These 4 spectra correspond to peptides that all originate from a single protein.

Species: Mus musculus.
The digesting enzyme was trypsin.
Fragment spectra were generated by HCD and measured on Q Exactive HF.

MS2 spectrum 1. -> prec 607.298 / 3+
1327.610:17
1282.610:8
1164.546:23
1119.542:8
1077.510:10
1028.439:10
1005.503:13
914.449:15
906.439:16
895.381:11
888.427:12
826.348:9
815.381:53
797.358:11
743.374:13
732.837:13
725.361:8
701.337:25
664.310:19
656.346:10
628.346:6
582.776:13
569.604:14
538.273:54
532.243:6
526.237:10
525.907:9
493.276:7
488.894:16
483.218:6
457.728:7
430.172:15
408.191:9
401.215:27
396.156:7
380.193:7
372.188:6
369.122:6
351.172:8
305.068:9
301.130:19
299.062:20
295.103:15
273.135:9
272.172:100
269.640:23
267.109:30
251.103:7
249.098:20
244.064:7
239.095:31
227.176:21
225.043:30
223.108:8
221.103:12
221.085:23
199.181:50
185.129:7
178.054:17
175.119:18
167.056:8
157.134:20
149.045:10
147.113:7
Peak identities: y1 +R 175.119 | y2 +P 272.172 | y3 +E 401.215 | y4 +H 538.273 | y4 2+ 269.640 | y5 +Y 701.337 | y5 2+ 351.172 | y6 +N 815.381 | y6 2+ 408.191 | y7 +V 914.449 | y7 2+ 457.728 | y8 +Y 1077.510 | y9 +S 1164.546 | y9 2+ 582.776 | y10 +Y 1327.610 | y10 2+ 664.310 | y11 2+ +H 732.837 | y11 3+ 488.894 | y12 2+ +E 797.358 | y13 3+ +L 569.604 | b2 +LL 227.176 | b4 +EH 493.276 | b5 +Y 656.346 | b6 +S 743.374 | b6 2+ 372.188 | b7 +Y 906.439 | b8 +V 1005.503 | b9 +N 1119.542 | b10 +Y 1282.610 | b6-H2O 725.361 | b7-H2O 888.427 | a2 199.181 | a5 628.346 | internal-YS-CO 223.108 | internal-EH-H2O 249.098 | internal-YS 251.103 | internal-EH 267.109 | internal-HY-CO 273.135 | internal-HY 301.130 | internal-LEH 380.193 | internal-EHY 430.172
Call: LLEHYSYVNYHEPR
P(correct): 0.99

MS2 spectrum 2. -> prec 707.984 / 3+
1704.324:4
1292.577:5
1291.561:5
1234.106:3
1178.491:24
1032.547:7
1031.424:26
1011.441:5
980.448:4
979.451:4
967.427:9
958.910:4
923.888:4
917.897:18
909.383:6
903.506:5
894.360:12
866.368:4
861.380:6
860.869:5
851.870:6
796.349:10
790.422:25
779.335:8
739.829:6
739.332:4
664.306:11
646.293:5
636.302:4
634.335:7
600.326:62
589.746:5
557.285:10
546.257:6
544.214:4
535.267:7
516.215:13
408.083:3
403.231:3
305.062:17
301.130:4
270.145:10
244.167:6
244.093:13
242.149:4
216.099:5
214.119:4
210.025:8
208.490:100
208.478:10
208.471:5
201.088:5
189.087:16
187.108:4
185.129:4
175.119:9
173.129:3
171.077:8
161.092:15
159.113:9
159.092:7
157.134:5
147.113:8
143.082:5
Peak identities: y1 +R 175.119 | y3 +VE 403.231 | y5 +C[Carbamidomethyl]T 664.306 | y6 +D 779.335 | y7 +D 894.360 | y8 +H 1031.424 | y8 2+ 516.215 | y9 +F 1178.491 | y9 2+ 589.746 | y10 +L 1291.561 | y10 2+ 646.293 | y11 2+ +W 739.332 | y12 2+ +N 796.349 | y13 2+ +E 860.869 | y14 2+ +N 917.897 | y15 2+ +V 967.427 | b2 +TS 189.087 | y13-H2O 2+ 851.870 | y14-NH3 2+ 909.383 | y15-NH3 2+ 958.910 | b2-H2O 171.077 | b3-H2O 270.145 | a2 161.092 | internal-NENW 544.214 | W immonium 159.092 | y11 2+ isotope 739.829
Call: TSVNENWLFHDDC[Carbamidomethyl]TVER
P(correct): 0.99

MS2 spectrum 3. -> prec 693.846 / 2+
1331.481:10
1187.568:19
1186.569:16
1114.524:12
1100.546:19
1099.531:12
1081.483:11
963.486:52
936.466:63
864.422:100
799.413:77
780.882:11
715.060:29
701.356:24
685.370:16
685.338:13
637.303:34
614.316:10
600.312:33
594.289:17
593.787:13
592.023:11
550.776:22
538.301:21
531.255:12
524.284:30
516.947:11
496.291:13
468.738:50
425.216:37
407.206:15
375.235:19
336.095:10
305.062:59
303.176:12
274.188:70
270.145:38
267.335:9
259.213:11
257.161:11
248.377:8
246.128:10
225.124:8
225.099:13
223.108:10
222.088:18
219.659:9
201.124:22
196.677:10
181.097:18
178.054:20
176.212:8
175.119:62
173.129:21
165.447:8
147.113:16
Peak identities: y1 +R 175.119 | y3 +SI 375.235 | y4 +Y 538.301 | y5 +F 685.370 | y6 +N 799.413 | y7 +H 936.466 | y7 2+ 468.738 | y8 +Y 1099.531 | y9 +S 1186.569 | y9 2+ 593.787 | y10 2+ +S 637.303 | b2 +LS 201.124 | b3-H2O 270.145 | b9-H2O 1081.483 | a2 173.129 | precursor-NH3 2+ 685.338 | y9 2+ isotope 594.289 | y9 isotope 1187.568
Call: LSSYHNFYSIR
P(correct): 0.99

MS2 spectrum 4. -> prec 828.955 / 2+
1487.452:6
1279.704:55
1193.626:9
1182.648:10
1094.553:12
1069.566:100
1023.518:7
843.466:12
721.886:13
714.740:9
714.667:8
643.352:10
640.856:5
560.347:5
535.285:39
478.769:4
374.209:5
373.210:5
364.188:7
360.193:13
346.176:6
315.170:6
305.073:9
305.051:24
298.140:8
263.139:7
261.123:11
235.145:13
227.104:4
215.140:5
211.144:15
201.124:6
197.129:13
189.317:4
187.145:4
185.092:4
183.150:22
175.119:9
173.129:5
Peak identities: y1 +R 175.119 | y6 643.352 | y8 +SL 843.466 | y10 +PE 1069.566 | y10 2+ 535.285 | y11 +L 1182.648 | y12 +P 1279.704 | y13 2+ +Y 721.886 | b2 +IT 215.140 | b2-H2O 197.129 | b3-H2O 360.193 | a2 187.145 | internal-SL-CO 173.129 | internal-PL-CO 183.150 | internal-SL 201.124 | internal-PL 211.144 | internal-PE 227.104 | internal-YP 261.123 | internal-YPL 374.209
Call: ITYPLPESLTGNPVR
P(correct): 0.99

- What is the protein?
  Reelin (Reln, Q60841).